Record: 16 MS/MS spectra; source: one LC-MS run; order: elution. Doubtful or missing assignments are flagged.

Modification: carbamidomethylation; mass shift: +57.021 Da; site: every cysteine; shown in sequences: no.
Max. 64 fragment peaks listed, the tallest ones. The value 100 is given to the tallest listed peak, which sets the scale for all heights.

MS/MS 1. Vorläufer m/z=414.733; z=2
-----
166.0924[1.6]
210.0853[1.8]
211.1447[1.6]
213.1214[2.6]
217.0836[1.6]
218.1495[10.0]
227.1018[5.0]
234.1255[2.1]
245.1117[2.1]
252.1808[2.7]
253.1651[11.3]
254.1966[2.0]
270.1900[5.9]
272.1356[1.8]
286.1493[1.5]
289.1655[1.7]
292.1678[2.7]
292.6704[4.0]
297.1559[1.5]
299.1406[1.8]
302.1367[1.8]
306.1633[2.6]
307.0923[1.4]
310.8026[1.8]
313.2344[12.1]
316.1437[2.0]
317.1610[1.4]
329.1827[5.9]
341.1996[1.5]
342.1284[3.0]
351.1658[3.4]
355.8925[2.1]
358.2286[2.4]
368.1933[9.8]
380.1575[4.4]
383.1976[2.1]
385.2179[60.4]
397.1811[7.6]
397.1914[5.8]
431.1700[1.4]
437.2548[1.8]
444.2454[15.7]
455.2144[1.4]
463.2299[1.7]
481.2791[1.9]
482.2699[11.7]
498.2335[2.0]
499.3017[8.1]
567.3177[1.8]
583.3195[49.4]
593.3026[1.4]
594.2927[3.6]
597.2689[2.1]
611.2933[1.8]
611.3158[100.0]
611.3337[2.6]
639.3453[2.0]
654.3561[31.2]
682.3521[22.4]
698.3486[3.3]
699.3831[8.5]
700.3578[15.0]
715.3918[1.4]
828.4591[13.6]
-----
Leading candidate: LRDPEAK
Conf.: almost certain
Next best: none close
Calculated monoisotopic mass: 827.4501 Da
Matched intensity: 74%
Bonds covered: 5 of 6
Taxon: Caulobacter vibrioides
Peaks accounted for: y(2) 218.1495; int. PE 227.1018; b(2)-18 252.1808; b(2)-17 253.1651; b(2) 270.1900; int. RD 272.1356; b(5)-18^2+ 297.1559; b(5)^2+ 306.1633; y(3)-18 329.1827; int. DPE 342.1284; b(3)-17 368.1933; b(3) 385.2179; y(4) 444.2454; b(4) 482.2699; int. RDPE 498.2335; a(5) 583.3195; b(5)-18 593.3026; b(5)-17 594.2927; b(5) 611.3158; a(6) 654.3561; b(6) 682.3521; y(6)-17 698.3486; precursor 828.4591

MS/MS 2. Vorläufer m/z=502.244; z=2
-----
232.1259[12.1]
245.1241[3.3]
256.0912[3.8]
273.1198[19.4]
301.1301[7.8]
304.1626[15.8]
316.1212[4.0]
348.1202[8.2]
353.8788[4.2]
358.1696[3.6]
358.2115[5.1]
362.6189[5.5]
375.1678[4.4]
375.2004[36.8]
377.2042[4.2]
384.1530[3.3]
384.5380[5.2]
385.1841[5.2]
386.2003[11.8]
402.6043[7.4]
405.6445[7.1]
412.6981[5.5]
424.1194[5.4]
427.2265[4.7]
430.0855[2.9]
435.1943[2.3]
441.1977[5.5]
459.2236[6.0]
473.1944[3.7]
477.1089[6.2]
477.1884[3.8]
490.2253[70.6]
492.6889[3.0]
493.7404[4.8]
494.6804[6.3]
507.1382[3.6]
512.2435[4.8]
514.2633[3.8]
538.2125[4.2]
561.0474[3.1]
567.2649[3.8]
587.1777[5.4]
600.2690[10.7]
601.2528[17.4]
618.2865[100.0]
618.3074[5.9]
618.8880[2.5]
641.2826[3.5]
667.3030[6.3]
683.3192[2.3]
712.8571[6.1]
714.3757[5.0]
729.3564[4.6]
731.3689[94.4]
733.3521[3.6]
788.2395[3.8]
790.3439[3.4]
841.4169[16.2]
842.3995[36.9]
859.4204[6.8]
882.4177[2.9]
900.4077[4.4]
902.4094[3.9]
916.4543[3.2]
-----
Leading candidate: SGQLQDAER
Conf.: almost certain
Next best: none close
Calculated monoisotopic mass: 1002.4730 Da
Matched intensity: 69%
Bonds covered: 7 of 8
Taxon: Caulobacter vibrioides
Peaks accounted for: a(3) 245.1241; b(3)-17 256.0912; b(3) 273.1198; y(5)-17^2+ 301.1301; y(2) 304.1626; y(3)-17 358.1696; a(4) 358.2115; y(3) 375.2004; b(4) 386.2003; y(4)-17 473.1944; y(4) 490.2253; b(5) 514.2633; y(5)-18 600.2690; y(5)-17 601.2528; y(5) 618.2865; y(6) 731.3689; y(7)-18 841.4169; y(7)-17 842.3995; y(7) 859.4204; y(8) 916.4543

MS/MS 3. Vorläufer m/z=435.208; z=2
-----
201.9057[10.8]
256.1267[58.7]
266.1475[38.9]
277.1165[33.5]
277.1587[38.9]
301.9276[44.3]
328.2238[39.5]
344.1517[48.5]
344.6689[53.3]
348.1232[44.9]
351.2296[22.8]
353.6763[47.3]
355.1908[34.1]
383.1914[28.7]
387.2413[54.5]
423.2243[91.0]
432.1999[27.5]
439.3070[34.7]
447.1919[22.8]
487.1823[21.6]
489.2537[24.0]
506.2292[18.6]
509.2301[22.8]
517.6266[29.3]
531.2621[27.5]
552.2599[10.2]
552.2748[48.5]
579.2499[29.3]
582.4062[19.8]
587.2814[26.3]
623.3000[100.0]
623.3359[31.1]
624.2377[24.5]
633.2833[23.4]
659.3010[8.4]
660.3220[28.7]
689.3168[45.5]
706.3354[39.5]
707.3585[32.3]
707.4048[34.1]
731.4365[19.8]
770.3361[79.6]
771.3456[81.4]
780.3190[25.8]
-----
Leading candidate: VM[Oxidation]AEFEK
Conf.: almost certain
Next best: none close
Calculated monoisotopic mass: 868.4001 Da
Matched intensity: 23%
Bonds covered: 4 of 6
Taxon: Caulobacter vibrioides
Peaks accounted for: b(4)-64 383.1914; y(3) 423.2243; b(4) 447.1919; y(4) 552.2599; y(5) 623.3000; b(6)-64 659.3010; y(6)-64 706.3354; y(6) 770.3361

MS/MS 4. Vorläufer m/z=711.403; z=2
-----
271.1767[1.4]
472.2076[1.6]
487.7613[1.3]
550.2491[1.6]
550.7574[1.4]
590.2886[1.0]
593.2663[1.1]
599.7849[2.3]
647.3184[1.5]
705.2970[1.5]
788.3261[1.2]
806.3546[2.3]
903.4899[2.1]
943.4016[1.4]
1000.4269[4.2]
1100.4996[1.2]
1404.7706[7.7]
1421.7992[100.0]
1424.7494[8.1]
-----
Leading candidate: RHVGQIETAAALR
Conf.: about even
Next best: none close
Peaks accounted for: y(2)-17 271.1767; b(9)-18^2+ 487.7613; b(8)-18 903.4899; precursor 1421.7992

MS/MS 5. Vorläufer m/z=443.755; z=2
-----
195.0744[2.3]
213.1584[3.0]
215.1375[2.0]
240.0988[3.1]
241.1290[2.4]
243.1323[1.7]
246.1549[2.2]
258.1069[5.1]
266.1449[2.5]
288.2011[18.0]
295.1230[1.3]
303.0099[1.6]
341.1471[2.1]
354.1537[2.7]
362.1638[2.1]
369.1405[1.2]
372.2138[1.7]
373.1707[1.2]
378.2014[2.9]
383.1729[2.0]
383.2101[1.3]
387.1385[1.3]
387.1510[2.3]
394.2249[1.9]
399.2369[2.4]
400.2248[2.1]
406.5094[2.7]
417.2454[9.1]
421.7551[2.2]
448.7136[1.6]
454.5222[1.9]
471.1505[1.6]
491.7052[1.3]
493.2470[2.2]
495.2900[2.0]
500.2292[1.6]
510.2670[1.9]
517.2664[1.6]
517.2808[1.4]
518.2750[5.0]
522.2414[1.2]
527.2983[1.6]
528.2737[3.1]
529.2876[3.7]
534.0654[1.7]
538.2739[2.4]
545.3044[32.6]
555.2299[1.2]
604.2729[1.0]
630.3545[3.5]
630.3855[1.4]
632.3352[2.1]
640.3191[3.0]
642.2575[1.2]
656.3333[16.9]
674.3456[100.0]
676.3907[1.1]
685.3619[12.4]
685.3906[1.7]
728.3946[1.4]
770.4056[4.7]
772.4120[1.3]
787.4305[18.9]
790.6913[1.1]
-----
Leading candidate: VLEQELR
Conf.: almost certain
Next best: none close
Calculated monoisotopic mass: 885.4920 Da
Matched intensity: 69%
Bonds covered: 5 of 6
Taxon: Caulobacter vibrioides
Peaks accounted for: b(2) 213.1584; int. LE-28 215.1375; int. EQ-18 240.0988; int. LE 243.1323; int. EQ 258.1069; y(2) 288.2011; int. EQE-18 369.1405; int. EQE 387.1510; y(3)-18 399.2369; y(3) 417.2454; y(4)-18 527.2983; y(4)-17 528.2737; y(4) 545.3044; y(5)-18 656.3333; y(5) 674.3456; y(6)-17 770.4056; y(6) 787.4305

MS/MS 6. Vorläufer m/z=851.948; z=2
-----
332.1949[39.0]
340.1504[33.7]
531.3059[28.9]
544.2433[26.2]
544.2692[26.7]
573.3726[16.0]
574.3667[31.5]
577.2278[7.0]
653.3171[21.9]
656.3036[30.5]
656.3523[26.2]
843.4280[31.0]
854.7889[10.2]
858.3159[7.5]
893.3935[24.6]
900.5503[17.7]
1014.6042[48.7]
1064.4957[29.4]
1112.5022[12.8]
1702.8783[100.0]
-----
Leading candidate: EEVTTEGGLDVIKGQK
Conf.: highly likely
Next best: none close
Calculated monoisotopic mass: 1701.8785 Da
Matched intensity: 52%
Bonds covered: 4 of 15
Taxon: Caulobacter vibrioides
Peaks accounted for: y(3) 332.1949; b(3)-18 340.1504; y(5) 573.3726; precursor-17^2+ 843.4280; y(8) 900.5503; y(10) 1014.6042; b(11)-18 1112.5022; precursor 1702.8783

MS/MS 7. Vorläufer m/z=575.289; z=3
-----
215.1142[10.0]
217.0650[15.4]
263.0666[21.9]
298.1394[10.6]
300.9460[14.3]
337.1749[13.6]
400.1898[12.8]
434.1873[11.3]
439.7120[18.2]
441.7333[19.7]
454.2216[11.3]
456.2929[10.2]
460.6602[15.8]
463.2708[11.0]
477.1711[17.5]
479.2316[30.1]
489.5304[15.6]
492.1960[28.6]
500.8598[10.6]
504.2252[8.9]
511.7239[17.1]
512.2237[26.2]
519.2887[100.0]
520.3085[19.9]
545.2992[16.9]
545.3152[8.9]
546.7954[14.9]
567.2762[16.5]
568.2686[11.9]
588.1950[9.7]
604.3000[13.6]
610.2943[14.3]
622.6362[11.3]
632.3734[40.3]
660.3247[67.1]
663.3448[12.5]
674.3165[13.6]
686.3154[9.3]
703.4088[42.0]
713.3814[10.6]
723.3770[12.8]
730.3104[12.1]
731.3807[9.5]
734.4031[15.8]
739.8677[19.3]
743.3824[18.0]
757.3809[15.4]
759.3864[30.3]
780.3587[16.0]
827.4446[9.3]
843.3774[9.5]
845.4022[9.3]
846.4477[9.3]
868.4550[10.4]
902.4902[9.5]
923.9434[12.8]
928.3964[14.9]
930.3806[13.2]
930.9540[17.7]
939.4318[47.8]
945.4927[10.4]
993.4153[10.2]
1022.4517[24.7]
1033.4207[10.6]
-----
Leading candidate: KTESVDVM[Oxidation]DALGSSIR
Conf.: highly likely
Next best: none close
Calculated monoisotopic mass: 1722.8458 Da
Matched intensity: 26%
Bonds covered: 6 of 15
Taxon: Caulobacter vibrioides
Peaks accounted for: y(5) 519.2887; b(5) 545.2992; y(6) 632.3734; b(6) 660.3247; y(7) 703.4088; b(7) 759.3864

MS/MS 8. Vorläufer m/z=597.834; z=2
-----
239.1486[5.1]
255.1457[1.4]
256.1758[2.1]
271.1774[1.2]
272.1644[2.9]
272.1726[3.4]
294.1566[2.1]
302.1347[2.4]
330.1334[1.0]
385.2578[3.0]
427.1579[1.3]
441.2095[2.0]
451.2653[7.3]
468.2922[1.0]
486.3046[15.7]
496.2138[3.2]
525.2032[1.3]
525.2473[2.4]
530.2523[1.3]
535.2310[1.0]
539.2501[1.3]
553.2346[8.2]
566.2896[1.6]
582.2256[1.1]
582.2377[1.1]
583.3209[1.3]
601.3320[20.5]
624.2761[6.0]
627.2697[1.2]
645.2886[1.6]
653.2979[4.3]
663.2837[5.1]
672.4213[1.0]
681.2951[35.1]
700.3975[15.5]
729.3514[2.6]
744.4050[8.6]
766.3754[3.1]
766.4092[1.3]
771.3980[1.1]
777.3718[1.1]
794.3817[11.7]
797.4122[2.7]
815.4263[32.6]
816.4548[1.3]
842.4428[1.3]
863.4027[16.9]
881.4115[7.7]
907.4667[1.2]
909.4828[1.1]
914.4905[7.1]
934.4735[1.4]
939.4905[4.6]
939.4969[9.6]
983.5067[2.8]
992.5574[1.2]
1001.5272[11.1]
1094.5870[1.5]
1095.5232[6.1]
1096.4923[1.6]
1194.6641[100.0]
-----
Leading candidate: VRPLYDYLR
Conf.: highly likely
Next best: none close
Calculated monoisotopic mass: 1193.6557 Da
Matched intensity: 33%
Bonds covered: 6 of 8
Taxon: Caulobacter vibrioides
Peaks accounted for: b(2)-17 239.1486; b(2) 256.1758; y(2)-17 271.1774; y(3) 451.2653; y(4) 566.2896; y(5) 729.3514; b(6) 744.4050; y(6) 842.4428; b(7) 907.4667; y(7) 939.4905; precursor 1194.6641

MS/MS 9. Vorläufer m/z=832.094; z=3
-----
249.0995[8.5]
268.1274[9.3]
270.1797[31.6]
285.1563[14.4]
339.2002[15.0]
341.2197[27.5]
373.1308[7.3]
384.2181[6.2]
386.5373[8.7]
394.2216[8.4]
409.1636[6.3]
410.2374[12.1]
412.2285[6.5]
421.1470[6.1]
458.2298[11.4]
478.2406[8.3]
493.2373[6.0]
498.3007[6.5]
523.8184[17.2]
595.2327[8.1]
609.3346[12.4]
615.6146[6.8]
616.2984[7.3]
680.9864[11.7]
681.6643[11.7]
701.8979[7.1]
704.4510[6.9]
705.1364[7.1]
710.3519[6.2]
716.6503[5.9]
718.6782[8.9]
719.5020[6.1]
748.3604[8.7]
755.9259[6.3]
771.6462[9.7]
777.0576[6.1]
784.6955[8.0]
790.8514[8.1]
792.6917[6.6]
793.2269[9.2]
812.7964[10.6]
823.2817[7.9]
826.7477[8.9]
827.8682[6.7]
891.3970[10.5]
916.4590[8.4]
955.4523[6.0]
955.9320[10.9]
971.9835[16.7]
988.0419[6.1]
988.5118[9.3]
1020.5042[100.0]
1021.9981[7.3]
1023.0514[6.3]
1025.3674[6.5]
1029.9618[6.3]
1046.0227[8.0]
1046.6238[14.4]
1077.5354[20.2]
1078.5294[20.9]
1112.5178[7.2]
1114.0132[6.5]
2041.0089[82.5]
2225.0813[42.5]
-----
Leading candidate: GIVANPNCTTMAAM[Oxidation]PVLKPLHDK
Conf.: about even
Next best: GIVANPNCTTM[Oxidation]AAMPVLKPLHDK (about even)
Localization is not certain.
Taxon: Caulobacter vibrioides
Peaks accounted for (first sequence): b(3) 270.1797; int. VAN 285.1563; b(4) 341.2197; y(9)^2+ 523.8184; y(5) 609.3346; y(17)^2+ 971.9835; y(18)-64^2+ 988.5118; y(18)^2+ 1020.5042; y(9) 1046.6238; y(19)^2+ 1077.5354; y(20) 2225.0813

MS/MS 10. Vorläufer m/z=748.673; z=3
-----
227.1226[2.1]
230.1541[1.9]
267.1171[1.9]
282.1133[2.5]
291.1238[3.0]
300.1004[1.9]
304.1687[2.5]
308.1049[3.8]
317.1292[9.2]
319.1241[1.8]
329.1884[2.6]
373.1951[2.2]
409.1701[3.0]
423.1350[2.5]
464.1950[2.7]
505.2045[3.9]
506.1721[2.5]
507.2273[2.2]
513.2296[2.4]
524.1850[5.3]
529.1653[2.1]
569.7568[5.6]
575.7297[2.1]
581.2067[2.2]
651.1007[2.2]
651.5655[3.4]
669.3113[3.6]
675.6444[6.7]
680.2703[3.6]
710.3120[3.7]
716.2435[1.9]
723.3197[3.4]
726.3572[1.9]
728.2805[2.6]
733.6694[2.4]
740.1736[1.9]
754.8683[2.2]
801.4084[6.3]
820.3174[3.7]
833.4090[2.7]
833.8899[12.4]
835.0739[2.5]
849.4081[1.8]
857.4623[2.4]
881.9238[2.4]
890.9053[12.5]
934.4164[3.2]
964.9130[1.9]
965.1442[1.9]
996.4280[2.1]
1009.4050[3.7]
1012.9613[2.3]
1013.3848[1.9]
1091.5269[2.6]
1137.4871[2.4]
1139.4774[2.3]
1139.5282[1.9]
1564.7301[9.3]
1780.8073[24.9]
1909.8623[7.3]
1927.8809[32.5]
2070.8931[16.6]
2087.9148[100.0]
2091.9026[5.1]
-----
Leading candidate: GVCFDTGGISIKPADGMEDM[Oxidation]K
Conf.: more likely than not
Next best: GVCFDTGGISIKPADGM[Oxidation]EDMK (less likely)
Localization is not certain.
Taxon: Caulobacter vibrioides
Peaks accounted for (first sequence): int. CF 308.1049; b(3) 317.1292; y(3) 409.1701; int. CFD 423.1350; b(4) 464.1950; y(9)^2+ 505.2045; int. CFDT 524.1850; y(12)^2+ 669.3113; b(6) 680.2703; y(16)^2+ 833.4090; y(17)^2+ 890.9053; y(9) 1009.4050; y(10) 1137.4871; y(15) 1564.7301; y(17) 1780.8073; y(18)-18 1909.8623; y(18) 1927.8809; y(19)-17 2070.8931; y(19) 2087.9148

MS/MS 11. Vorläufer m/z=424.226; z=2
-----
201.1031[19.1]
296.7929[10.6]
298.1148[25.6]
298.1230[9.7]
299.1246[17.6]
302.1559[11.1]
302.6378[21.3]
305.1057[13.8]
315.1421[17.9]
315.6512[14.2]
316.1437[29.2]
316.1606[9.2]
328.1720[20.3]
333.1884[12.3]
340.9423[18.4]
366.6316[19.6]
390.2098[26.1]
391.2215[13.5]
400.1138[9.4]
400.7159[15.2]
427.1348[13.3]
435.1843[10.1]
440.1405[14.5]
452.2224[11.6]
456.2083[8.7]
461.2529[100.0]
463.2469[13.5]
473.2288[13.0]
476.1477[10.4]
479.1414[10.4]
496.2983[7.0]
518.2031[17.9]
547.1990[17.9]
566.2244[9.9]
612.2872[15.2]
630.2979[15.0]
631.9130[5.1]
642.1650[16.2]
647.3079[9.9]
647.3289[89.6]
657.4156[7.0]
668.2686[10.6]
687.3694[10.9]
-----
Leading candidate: SLWAGWK
Conf.: highly likely
Next best: none close
Calculated monoisotopic mass: 846.4388 Da
Matched intensity: 35%
Bonds covered: 4 of 6
Taxon: Caulobacter vibrioides
Peaks accounted for: y(5)-17^2+ 315.6512; y(2)-17 316.1606; y(2) 333.1884; y(3) 390.2098; y(4) 461.2529; y(5)-17 630.2979; y(5) 647.3289

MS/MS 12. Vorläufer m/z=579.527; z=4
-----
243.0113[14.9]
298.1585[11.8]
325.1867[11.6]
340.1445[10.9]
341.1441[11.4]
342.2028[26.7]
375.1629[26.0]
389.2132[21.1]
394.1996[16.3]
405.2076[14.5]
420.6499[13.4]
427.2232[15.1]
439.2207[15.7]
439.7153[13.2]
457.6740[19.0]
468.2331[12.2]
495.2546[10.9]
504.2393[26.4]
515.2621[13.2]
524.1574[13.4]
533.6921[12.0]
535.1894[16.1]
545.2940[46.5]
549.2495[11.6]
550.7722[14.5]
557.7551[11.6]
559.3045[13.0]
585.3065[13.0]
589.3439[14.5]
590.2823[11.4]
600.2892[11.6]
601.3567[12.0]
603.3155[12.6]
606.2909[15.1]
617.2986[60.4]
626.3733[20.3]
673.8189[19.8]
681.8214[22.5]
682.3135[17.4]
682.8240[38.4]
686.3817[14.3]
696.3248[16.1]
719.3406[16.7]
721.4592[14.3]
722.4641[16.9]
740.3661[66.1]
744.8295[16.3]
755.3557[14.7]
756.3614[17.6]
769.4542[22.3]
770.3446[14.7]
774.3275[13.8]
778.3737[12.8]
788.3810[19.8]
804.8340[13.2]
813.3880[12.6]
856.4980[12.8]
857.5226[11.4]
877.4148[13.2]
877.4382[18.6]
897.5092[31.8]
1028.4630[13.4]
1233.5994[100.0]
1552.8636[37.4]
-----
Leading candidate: AAAFCLTAFEGGELHHEDLAR
Conf.: highly likely
Next best: none close
Calculated monoisotopic mass: 2314.0801 Da
Matched intensity: 27%
Bonds covered: 6 of 20
Taxon: Caulobacter vibrioides
Peaks accounted for: y(7)^2+ 439.2207; y(5)-18 585.3065; y(5) 603.3155; y(11)^2+ 617.2986; y(12)^2+ 681.8214; y(6) 740.3661; y(13)^2+ 755.3557; b(15)^2+ 788.3810; y(7) 877.4382; y(11) 1233.5994

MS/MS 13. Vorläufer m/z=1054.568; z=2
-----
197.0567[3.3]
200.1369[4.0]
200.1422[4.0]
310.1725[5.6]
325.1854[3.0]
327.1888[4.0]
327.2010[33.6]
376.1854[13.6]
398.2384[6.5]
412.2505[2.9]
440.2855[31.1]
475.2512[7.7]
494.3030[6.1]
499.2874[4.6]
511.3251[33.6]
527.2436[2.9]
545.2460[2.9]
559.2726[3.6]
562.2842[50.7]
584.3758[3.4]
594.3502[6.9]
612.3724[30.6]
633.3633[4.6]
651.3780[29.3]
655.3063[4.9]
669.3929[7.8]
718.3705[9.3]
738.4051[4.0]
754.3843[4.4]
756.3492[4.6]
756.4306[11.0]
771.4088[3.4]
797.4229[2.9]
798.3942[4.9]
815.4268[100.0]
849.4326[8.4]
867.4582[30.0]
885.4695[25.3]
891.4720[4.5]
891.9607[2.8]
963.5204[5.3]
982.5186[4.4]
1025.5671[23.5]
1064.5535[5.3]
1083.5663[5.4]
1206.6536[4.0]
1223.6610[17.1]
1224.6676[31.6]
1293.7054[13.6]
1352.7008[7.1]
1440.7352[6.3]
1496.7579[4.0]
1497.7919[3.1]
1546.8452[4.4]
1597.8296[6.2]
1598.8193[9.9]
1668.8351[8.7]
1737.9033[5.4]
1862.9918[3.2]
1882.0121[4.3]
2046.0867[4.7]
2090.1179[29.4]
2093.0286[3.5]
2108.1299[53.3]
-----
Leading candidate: NIVIATGSEPTPLPGVSVDNK
Conf.: almost certain
Next best: none close
Calculated monoisotopic mass: 2107.1161 Da
Matched intensity: 76%
Bonds covered: 14 of 20
Taxon: Caulobacter vibrioides
Peaks accounted for: a(2) 200.1369; b(3)-17 310.1725; b(3) 327.2010; y(3) 376.1854; b(4) 440.2855; y(4) 475.2512; b(5)-17 494.3030; b(5) 511.3251; y(5) 562.2842; a(6) 584.3758; b(6) 612.3724; b(7)-18 651.3780; b(7) 669.3929; y(7) 718.3705; b(8)-18 738.4051; b(8) 756.4306; y(8)-18 797.4229; y(8)-17 798.3942; y(8) 815.4268; b(9)-18 867.4582; b(9) 885.4695; y(18)^2+ 891.4720; b(10) 982.5186; y(10) 1025.5671; b(11) 1083.5663; y(12)-17 1206.6536; y(12) 1223.6610; b(13) 1293.7054; y(13) 1352.7008; y(15) 1496.7579; b(16) 1546.8452; y(17) 1668.8351; y(19)-18 1862.9918; precursor 2108.1299

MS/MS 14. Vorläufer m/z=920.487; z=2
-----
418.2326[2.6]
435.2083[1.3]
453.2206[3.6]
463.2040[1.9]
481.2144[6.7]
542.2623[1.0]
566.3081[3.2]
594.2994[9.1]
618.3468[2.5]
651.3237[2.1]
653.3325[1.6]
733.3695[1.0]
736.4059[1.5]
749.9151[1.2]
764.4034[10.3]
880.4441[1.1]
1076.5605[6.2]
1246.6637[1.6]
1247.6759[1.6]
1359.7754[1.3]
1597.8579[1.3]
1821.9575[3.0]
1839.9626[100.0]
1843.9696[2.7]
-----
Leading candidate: GGQTHIGLPVFDTVAEAK
Conf.: almost certain
Next best: none close
Calculated monoisotopic mass: 1838.9527 Da
Matched intensity: 94%
Bonds covered: 9 of 17
Taxon: Caulobacter vibrioides
Peaks accounted for: y(4) 418.2326; a(5) 453.2206; b(5)-18 463.2040; b(5) 481.2144; a(6) 566.3081; b(6) 594.2994; y(6) 618.3468; b(7) 651.3237; b(13)-18^2+ 653.3325; y(7) 733.3695; a(8) 736.4059; b(8) 764.4034; y(8) 880.4441; y(10) 1076.5605; y(12) 1246.6637; y(12) isotope 1247.6759; y(15) 1597.8579; precursor 1839.9626

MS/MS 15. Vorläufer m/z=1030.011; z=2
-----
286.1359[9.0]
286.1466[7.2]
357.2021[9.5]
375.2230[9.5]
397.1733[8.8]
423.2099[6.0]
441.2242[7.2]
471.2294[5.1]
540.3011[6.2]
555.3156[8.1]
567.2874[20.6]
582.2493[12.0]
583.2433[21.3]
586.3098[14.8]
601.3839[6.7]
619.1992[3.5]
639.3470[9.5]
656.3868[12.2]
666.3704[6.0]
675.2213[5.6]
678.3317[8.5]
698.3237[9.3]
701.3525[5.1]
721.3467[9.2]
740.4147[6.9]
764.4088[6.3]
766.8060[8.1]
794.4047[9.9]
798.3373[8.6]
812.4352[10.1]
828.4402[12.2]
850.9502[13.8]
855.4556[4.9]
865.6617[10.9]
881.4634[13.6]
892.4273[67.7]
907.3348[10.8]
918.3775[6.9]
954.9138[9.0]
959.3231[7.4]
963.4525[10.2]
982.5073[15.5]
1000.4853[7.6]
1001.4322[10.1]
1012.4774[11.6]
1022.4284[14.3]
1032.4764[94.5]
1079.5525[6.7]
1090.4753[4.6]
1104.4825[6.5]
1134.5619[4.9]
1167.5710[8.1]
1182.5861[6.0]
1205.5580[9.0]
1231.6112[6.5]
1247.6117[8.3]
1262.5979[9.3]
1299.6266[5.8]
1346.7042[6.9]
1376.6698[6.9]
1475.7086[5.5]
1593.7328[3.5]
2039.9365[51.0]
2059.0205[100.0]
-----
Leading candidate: GDLVQAVEAVNAPPEFM[Oxidation]AGK
Conf.: highly likely
Next best: none close
Calculated monoisotopic mass: 2058.0092 Da
Matched intensity: 32%
Bonds covered: 8 of 19
Taxon: Caulobacter vibrioides
Peaks accounted for: b(3) 286.1359; b(6)-17 567.2874; y(6) 698.3237; b(8)-18 794.4047; y(8) 892.4273; y(9) 963.4525; b(10) 982.5073; b(11)-17 1079.5525; y(12) 1247.6117; y(13) 1376.6698; y(14) 1475.7086; precursor 2059.0205

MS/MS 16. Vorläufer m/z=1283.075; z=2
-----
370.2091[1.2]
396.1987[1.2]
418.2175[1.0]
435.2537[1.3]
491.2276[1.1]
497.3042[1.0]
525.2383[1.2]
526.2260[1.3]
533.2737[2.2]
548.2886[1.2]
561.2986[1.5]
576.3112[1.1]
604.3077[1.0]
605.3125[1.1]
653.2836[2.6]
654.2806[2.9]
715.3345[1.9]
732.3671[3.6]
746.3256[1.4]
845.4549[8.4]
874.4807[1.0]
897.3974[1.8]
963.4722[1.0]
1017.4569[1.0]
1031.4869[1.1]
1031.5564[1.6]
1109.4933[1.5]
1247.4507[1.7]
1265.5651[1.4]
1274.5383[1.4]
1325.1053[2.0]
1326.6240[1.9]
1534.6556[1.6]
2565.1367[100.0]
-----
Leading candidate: YNALAAQLGEEYTDELMEEM[Oxidation]TK
Conf.: highly likely
Next best: YNALAAQLGEEYTDELM[Oxidation]EEMTK (less likely)
Localization is not certain.
Calculated monoisotopic mass: 2564.1298 Da
Matched intensity: 79%
Bonds covered: 7 of 21
Taxon: Caulobacter vibrioides
Peaks accounted for (first sequence): b(5) 533.2737; b(6) 604.3077; y(5) 653.2836; b(7)-17 715.3345; b(7) 732.3671; b(8) 845.4549; y(7) 897.3974; precursor-17^2+ 1274.5383; y(12) 1534.6556; precursor 2565.1367

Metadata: Sample species: Caulobacter vibrioides NA1000. Conditions of this sample: strain: NA1000; material: whole cells. Proteins were proteolysed with trypsin. Instrument for these spectra: timsTOF Pro.